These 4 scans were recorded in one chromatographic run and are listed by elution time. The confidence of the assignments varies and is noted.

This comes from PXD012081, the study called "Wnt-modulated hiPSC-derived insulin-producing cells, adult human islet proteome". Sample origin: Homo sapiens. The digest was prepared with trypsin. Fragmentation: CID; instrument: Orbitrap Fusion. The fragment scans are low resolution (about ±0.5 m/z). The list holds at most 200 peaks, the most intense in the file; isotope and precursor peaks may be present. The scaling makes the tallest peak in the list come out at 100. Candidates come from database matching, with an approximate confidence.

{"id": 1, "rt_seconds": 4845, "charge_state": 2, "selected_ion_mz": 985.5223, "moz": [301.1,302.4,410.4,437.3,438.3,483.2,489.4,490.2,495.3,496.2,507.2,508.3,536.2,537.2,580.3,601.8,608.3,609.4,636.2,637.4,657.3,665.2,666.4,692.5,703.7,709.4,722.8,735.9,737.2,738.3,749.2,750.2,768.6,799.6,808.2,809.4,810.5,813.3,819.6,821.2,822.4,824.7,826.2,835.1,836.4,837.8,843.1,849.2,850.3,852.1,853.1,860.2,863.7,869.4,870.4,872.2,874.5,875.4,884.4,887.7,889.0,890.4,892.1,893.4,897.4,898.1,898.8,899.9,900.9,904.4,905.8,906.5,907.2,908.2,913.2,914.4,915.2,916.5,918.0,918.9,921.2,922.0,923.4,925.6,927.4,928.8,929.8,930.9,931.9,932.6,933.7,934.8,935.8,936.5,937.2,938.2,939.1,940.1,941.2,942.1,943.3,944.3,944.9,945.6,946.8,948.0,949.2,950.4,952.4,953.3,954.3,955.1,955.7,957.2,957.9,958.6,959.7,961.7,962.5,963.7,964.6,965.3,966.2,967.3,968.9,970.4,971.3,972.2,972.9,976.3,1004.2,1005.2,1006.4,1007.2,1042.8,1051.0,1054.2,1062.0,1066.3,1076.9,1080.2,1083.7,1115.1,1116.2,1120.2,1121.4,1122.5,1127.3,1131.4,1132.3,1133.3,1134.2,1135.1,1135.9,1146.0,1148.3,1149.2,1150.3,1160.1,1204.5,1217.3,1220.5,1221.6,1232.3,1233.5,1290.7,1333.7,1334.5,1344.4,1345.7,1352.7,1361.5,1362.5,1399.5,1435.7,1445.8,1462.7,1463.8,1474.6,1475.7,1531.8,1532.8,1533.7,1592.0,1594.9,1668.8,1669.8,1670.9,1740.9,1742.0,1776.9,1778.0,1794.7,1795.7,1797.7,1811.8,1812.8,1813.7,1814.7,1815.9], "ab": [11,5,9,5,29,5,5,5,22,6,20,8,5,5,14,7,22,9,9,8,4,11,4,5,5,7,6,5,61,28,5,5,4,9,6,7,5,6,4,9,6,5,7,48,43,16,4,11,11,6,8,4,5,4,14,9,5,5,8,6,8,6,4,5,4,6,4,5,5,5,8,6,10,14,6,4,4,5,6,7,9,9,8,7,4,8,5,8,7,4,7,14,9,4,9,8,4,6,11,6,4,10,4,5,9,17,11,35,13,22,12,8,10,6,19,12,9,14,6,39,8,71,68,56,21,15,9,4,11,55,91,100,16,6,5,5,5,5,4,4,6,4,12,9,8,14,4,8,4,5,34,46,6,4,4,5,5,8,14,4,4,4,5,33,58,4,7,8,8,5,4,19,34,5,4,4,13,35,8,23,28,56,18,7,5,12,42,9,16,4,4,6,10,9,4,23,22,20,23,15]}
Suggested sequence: [+229.1629]-AHGLEVEPSALEQGFR as its M+1 isotope (90%) / [+229.1629]-AHGLEVEPSALEQ[+0.9840]GFR (5%)
The 1 Da shift has two readings: isotope or deamidation.
PTMs: a TMT 6/10/11-plex tag on the N-terminus
Observed mass: 1969.030 Da (M+1 peak)
Peak identities for the first candidate: 301.1 -> b1, 495.3 -> b3, 496.2 -> b3 M+1, 507.2 -> y4, 508.3 -> y4 M+1, 608.3 -> b4, 609.4 -> b4 M+1, 636.2 -> y5, 737.2 -> b5, 738.3 -> b5 M+1, 749.2 -> y6, 808.2 -> a6, 835.1 -> y15²⁺, 836.4 -> b6, 907.2 -> y8, 937.2 -> a7, 965.3 -> b7, 976.3 -> precursor-H2O²⁺, 1004.2 -> y9, 1131.4 -> b9-H2O, 1133.3 -> y10, 1220.5 -> b10, 1232.3 -> y11, 1333.7 -> b11, 1344.4 -> y12-NH3, 1361.5 -> y12, 1462.7 -> b12, 1474.6 -> y13, 1531.8 -> y14, 1668.8 -> y15, 1794.7 -> b15, 1795.7 -> b15 M+1

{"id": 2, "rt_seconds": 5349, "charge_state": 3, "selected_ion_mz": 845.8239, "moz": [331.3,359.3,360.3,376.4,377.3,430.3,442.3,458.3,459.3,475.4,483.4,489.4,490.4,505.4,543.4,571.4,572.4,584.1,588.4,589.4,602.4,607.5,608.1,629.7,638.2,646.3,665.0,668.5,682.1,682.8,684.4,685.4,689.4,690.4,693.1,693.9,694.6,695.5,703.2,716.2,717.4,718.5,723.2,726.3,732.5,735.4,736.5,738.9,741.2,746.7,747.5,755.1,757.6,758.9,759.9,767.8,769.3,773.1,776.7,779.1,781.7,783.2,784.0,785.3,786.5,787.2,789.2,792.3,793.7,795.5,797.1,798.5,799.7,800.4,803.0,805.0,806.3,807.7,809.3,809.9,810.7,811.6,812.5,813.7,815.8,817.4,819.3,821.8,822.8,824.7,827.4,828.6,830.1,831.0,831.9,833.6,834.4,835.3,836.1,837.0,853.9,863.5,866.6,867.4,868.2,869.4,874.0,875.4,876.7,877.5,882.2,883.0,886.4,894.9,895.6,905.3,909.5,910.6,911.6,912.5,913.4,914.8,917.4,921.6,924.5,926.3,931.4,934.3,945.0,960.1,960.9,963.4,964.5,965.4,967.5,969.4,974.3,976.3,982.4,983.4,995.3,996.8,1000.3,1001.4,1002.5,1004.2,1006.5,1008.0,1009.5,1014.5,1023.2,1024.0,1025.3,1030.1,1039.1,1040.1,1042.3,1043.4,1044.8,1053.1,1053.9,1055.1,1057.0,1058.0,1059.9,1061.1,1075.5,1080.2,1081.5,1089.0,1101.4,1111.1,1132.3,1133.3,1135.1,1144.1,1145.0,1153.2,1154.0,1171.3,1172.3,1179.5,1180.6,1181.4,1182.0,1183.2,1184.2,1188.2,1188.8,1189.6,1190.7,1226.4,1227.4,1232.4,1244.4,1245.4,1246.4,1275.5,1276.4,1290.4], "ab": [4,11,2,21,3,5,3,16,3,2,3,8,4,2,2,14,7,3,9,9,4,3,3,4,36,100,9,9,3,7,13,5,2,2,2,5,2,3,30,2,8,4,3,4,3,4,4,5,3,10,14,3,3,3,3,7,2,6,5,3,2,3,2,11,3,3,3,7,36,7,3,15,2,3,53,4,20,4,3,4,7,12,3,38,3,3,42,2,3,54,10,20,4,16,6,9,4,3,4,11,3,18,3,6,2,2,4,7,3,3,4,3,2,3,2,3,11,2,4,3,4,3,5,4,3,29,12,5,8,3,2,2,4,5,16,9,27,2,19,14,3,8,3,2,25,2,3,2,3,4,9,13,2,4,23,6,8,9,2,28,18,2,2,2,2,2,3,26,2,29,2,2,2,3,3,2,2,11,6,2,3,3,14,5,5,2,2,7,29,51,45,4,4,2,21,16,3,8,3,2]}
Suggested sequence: [+229.1629]-EVILTQESDSK[+229.1629]EEVIK[+229.1629] as its M+1 isotope (99%)
PTMs: a TMT 6/10/11-plex tag on the N-terminus, a TMT 6/10/11-plex tag on K11 and a TMT 6/10/11-plex tag on K16
Observed mass: 2534.450 Da (M+1 peak)
Peak identities: 376.4 -> y1, 377.3 -> y1 M+1, 458.3 -> b2, 459.3 -> b2 M+1, 489.4 -> y2, 571.4 -> b3 or y3-NH3, 588.4 -> y3, 646.3 -> y7²⁺, 684.4 -> b4, 685.4 -> b4 M+1, 785.3 -> b5, 786.5 -> b5 M+1, 811.6 -> y10²⁺, 828.6 -> y5-H2O, 909.5 -> b12²⁺, 926.3 -> y12²⁺, 974.3 -> b13²⁺, 982.4 -> y13²⁺, 1024.0 -> b14²⁺, 1039.1 -> y14²⁺, 1089.0 -> y15²⁺

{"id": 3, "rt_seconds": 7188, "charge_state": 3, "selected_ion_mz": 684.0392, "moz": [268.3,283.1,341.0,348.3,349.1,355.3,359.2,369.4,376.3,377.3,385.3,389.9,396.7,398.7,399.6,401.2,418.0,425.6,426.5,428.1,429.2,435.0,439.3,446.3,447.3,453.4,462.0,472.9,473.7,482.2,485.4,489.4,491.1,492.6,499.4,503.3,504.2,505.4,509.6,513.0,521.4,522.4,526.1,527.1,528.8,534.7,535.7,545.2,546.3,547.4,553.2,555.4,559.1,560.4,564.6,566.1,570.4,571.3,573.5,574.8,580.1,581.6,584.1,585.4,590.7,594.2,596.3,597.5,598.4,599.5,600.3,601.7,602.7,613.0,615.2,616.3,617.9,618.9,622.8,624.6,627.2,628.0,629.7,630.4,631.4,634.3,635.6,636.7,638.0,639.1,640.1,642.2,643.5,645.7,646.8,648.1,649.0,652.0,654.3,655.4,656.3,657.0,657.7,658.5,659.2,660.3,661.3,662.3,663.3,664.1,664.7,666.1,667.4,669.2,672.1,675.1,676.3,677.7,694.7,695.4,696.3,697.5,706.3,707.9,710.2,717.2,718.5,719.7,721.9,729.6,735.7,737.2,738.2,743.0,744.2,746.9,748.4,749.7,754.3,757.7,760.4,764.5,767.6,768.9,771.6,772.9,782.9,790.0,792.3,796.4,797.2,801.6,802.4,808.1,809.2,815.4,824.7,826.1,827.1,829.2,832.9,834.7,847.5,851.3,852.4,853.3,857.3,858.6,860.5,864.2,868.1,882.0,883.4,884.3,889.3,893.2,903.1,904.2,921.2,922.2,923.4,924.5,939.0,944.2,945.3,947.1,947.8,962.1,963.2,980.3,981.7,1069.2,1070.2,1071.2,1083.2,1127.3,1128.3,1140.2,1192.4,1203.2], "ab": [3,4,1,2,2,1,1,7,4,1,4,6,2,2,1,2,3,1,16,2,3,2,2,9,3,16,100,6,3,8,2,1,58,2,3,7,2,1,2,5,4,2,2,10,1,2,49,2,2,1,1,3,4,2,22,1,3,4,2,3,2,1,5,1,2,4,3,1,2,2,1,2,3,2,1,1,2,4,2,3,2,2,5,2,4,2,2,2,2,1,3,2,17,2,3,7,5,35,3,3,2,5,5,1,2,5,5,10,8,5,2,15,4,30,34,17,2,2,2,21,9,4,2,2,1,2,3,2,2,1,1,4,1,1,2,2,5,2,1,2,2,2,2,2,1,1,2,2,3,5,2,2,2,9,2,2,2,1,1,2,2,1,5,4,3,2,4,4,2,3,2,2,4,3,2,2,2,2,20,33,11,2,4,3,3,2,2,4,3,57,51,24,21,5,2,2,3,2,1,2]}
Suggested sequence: [+229.1629]-SSVYANAFPSTPVNPLR as its M+1 isotope (99%)
PTMs: a TMT 6/10/11-plex tag on the N-terminus
Observed mass: 2049.096 Da (M+1 peak)
Peak identities: 491.1 -> y9²⁺, 535.7 -> b8²⁺, 564.6 -> y10²⁺, 666.1 -> b4, 669.2 -> b11-H2O²⁺ or b11-NH3²⁺, 695.4 -> y6, 696.3 -> y6 M+1, 737.2 -> b5, 738.2 -> b5 M+1, 796.4 -> y7, 797.2 -> y7 M+1, 851.3 -> b6, 852.4 -> b6 M+1, 883.4 -> y8, 884.3 -> y8 M+1, 922.2 -> b7, 923.4 -> b7 M+1, 980.3 -> y9, 1069.2 -> b8, 1127.3 -> y10

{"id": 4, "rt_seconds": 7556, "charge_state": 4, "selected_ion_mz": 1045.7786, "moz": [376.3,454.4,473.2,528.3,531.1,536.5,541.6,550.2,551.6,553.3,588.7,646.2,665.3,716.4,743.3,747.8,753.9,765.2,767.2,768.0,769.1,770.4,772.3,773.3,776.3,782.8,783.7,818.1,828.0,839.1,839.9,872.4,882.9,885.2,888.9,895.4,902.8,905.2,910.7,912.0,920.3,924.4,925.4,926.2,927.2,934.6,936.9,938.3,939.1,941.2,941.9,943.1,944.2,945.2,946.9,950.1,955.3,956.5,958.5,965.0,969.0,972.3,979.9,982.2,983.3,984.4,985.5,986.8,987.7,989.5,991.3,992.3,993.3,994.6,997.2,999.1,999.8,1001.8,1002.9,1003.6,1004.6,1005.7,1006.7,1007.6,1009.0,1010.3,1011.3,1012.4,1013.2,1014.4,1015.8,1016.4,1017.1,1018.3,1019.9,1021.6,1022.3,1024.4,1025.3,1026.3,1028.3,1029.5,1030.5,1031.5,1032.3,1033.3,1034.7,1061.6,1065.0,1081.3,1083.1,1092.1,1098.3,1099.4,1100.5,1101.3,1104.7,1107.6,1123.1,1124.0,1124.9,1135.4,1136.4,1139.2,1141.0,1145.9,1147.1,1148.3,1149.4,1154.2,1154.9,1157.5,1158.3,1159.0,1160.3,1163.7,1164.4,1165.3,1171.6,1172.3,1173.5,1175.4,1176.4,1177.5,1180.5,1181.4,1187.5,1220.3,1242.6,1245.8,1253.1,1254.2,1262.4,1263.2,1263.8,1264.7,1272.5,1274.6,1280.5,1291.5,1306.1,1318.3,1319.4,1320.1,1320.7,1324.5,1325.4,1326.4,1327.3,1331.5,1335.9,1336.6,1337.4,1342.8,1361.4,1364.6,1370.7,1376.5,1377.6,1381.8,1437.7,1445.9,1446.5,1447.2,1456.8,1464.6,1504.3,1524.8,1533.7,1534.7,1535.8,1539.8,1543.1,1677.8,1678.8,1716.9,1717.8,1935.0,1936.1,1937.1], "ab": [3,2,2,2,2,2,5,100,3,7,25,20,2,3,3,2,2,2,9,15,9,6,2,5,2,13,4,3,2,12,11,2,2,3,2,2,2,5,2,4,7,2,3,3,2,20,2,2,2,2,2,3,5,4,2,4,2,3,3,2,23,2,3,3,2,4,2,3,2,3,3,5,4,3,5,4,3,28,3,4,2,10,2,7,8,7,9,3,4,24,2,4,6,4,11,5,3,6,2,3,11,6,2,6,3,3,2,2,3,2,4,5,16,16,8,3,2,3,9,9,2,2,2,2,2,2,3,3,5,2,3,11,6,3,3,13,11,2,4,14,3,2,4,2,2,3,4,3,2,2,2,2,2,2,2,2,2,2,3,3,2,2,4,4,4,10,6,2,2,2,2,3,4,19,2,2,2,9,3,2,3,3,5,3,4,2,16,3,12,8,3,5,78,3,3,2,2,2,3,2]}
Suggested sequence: [+229.1629]-LNVFK[+229.1629]N[+0.9840]DQDTWDYTNPNLSGQGDPGSNPNK[+229.1629]R (45%) / [+229.1629]-LN[+0.9840]VFK[+229.1629]NDQDTWDYTNPNLSGQGDPGSNPNK[+229.1629]R (30%) / [+229.1629]-LNVFK[+229.1629]NDQ[+0.9840]DTWDYTNPNLSGQGDPGSNPNK[+229.1629]R (5%) / none of these (20%)
The site of the modification is ambiguous.
Observed mass: 4179.085 Da
Peak identities for the first candidate: 528.3 -> a3, 550.2 -> y8²⁺, 588.7 -> b6²⁺, 646.2 -> y3, 743.3 -> y4, 767.2 -> b9²⁺, 969.0 -> b12²⁺, 1098.3 -> y8, 1123.1 -> y19²⁺, 1157.5 -> b15²⁺ or b6-H2O, 1324.5 -> y22²⁺, 1533.7 -> b9, 1534.7 -> b9 M+1, 1543.1 -> y13